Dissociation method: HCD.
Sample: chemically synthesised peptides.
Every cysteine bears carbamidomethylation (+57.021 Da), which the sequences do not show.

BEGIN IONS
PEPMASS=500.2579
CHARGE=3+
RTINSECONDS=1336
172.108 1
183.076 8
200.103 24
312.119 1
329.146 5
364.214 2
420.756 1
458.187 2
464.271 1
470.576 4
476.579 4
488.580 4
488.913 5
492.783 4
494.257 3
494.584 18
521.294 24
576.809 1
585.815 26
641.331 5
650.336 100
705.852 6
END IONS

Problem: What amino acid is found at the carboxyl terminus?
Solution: R, that is, arginine.

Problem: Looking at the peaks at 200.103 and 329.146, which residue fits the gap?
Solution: The spacing comes out at 129.043. That corresponds to glutamate (E), residue mass 129.043.

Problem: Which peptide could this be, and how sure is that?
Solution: AQEEGGSLPEVRAR - 0.99

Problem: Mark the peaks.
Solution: {"y6(2+)": 364.214, "y7(2+) +L": 420.756, "y8(2+) +S": 464.271, "y9(2+) +G": 492.783, "y10(2+) +G": 521.294, "y11(2+) +E": 585.815, "y12(2+) +E": 650.336, "y13(3+) +Q": 476.579, "b2 +AQ": 200.103, "b3 +E": 329.146, "b4 +E": 458.187, "y11-H2O(2+)": 576.809, "y12-H2O(2+)": 641.331, "y13-NH3(2+)": 705.852, "b2-NH3": 183.076, "b3-NH3": 312.119, "a2": 172.108, "p-H2O(3+)": 494.257, "p-NH3(3+)": 494.584}